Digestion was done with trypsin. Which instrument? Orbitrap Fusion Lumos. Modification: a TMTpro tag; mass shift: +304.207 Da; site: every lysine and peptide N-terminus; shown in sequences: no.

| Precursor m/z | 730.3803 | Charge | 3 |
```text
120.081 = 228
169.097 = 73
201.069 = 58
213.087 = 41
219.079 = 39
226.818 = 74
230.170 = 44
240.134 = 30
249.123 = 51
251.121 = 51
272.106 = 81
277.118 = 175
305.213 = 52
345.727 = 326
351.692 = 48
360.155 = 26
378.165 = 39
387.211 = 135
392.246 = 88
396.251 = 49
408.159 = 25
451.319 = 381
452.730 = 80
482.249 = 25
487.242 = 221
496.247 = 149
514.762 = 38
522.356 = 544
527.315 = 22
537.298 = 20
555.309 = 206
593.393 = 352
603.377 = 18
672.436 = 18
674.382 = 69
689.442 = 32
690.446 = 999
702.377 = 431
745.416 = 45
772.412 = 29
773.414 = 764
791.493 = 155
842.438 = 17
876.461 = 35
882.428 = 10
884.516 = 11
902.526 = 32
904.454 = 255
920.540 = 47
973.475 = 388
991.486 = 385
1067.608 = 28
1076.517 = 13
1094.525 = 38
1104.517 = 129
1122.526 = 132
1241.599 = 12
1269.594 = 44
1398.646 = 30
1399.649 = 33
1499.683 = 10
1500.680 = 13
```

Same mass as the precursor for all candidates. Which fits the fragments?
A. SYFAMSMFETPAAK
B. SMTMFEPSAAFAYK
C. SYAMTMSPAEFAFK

The answer is A. Count of matched b and y ions: 19 for A, 2 for B and 4 for C.

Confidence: 0.99
What each peak is: 120.081 is immonium F, 169.097 is int(PA), 201.069 is int(MS-H2O), 219.079 is int(MS), 240.134 is int(PAA), 249.123 is int(FE-CO), 277.118 is int(FE), 305.213 is whole tag, 345.727 is y4(2+), 360.155 is int(FET-H2O), 378.165 is int(FET), 392.246 is b1, 396.251 is y5(2+), 408.159 is int(MFE), 451.319 is y1, 522.356 is y2, 527.315 is a2, 537.298 is b2-H2O, 555.309 is b2, 593.393 is y3, 672.436 is y4-H2O, 674.382 is a3, 690.446 is y4, 702.377 is b3, 745.416 is a4, 773.414 is b4, 791.493 is y5, 876.461 is a5, 902.526 is y6-H2O, 904.454 is b5, 920.540 is y6, 973.475 is b6-H2O, 991.486 is b6, 1067.608 is y7, 1094.525 is a7, 1104.517 is b7-H2O, 1122.526 is b7, 1241.599 is a8, 1269.594 is b8, 1398.646 is b9, 1399.649 is b9 13C, 1499.683 is b10, 1500.680 is b10 13C